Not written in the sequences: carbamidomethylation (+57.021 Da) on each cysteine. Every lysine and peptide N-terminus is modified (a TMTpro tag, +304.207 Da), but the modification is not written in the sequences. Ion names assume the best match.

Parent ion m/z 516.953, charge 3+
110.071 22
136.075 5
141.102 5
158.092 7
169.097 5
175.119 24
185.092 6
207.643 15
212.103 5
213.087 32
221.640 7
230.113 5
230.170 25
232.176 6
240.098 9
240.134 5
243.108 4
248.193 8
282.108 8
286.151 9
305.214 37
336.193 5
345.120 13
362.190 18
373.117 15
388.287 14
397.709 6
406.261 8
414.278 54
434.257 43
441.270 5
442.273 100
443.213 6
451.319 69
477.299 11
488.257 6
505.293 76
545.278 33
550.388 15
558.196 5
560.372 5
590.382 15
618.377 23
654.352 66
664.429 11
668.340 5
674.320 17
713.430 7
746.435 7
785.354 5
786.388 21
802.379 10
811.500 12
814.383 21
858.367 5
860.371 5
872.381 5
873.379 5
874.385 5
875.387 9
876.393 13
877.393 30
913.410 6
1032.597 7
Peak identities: y1 +K at 451.319 | y2 +V at 550.388 | y3 +N at 664.429 | b1 +H at 442.273 | b1 2+ at 221.640 | b3 +PD at 654.352 | b4 +C at 814.383 | b5 2+ +A at 443.213 | a1 at 414.278 | a4 at 786.388 | internal-PDC at 373.117 | internal-PDCAN at 558.196 | H immonium at 110.071 | whole tag at 305.214
Leading candidate: HPDCANVK - 99%
Elemental formula: C54[13C]14H111N15[15N]4O19S; Calculated monoisotopic mass: 1547.8375 Da; Share of listed intensity explained: 42%; Bonds covered: 6 of 7; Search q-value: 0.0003; Protein: E3 ubiquitin-protein ligase TRIP12 (Trip12, G5E870); Residues: 1306-1313; Measured neutral mass: 1547.837 Da; Stretches of unproven order: P2-D3

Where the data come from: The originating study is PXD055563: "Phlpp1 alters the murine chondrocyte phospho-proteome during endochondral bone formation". The sample was prepared from Mus musculus. Sample conditions: material: chondrocytes; extract: total protein (unenriched); fraction: 01. The protease here was trypsin. Data acquired on Orbitrap Fusion Lumos.